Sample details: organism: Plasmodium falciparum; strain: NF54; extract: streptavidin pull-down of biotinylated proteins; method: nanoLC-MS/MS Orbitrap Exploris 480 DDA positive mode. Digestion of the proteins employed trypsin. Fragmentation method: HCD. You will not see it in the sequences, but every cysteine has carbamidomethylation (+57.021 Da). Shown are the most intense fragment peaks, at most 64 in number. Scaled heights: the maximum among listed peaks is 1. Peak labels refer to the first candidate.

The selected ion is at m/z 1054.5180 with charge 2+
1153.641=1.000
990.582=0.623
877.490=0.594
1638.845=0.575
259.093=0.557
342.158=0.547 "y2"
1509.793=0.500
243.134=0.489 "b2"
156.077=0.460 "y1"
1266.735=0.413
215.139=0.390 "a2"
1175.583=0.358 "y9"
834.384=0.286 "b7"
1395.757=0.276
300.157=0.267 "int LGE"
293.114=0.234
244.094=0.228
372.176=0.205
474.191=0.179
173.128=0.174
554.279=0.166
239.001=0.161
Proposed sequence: ELLGEYEVDILTEYVWH
Estimated probability: 0.90
Modifications: none
Formula: C99H142N20O31
Share of listed intensity explained: 32%
Bond coverage: 5 of 16
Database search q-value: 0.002